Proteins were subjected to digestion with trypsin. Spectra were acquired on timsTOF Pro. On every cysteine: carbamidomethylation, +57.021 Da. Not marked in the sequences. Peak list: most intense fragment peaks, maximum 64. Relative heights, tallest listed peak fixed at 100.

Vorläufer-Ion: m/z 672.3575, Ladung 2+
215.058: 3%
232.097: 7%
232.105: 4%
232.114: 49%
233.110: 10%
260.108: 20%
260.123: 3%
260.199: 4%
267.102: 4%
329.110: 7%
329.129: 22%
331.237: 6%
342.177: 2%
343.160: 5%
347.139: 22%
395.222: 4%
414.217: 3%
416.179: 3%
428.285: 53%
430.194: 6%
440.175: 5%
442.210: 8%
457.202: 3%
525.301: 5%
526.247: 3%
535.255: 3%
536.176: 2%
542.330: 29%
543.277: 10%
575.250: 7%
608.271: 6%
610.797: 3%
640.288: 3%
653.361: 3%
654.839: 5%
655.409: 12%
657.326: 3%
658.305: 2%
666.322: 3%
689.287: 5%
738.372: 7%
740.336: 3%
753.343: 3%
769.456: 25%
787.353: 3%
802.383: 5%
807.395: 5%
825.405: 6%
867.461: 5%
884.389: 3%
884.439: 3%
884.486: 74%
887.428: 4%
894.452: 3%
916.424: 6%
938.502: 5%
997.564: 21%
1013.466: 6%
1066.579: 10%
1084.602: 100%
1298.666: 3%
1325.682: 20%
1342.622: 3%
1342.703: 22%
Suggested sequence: unidentified
Measured neutral mass: 1342.700 Da